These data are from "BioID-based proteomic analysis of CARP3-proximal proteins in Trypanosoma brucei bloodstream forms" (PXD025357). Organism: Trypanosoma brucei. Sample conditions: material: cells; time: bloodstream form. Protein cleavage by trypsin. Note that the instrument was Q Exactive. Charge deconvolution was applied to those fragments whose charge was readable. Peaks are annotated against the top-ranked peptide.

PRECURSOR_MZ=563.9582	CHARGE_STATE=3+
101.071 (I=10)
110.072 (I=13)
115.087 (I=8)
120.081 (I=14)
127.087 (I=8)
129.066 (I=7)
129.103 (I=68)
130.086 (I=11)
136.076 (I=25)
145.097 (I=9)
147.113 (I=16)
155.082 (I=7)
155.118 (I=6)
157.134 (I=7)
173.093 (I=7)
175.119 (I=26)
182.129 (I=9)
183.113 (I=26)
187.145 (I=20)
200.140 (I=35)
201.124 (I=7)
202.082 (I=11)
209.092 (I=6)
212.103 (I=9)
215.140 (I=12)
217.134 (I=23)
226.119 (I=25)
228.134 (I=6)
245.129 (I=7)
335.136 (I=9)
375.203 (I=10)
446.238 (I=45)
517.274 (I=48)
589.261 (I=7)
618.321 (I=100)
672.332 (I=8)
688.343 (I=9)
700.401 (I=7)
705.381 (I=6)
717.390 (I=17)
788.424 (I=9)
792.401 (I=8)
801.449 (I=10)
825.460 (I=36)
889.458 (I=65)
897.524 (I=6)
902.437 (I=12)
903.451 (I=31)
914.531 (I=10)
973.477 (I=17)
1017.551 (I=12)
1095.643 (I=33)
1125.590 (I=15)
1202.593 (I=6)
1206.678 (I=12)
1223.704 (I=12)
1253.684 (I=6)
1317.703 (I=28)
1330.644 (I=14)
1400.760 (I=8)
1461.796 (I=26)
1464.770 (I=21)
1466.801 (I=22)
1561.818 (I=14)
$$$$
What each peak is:
  618.32 y6+
  517.27 y5+
  446.24 y4+
  200.14 b2+
  903.45 y9+
  175.12 y1+
  183.11 b2-NH3+
  136.08 immonium Y
  973.48 b9+
  717.39 y7+
  902.44 b8+
  375.20 y3+
  182.13 b2-H2O+
  688.34 b6+
  788.42 y8+
  589.26 PNYVD internal
Candidate: AKNPNYVDAVTAAAER (prob. 0.99)
PTMs: none | Monoisotopic mass: 1688.8482 Da | Mass error: +2.7 ppm | Bond coverage: 10 of 15 | From protein: Clathrin heavy chain (Tb10.70.0830, Q38B01) | Location: 1145-1160 | Organism: Trypanosoma brucei | Neutral mass: 1688.853 Da | Order not fixed by the main ion series: A1-K2, N3-Y6, A14-E15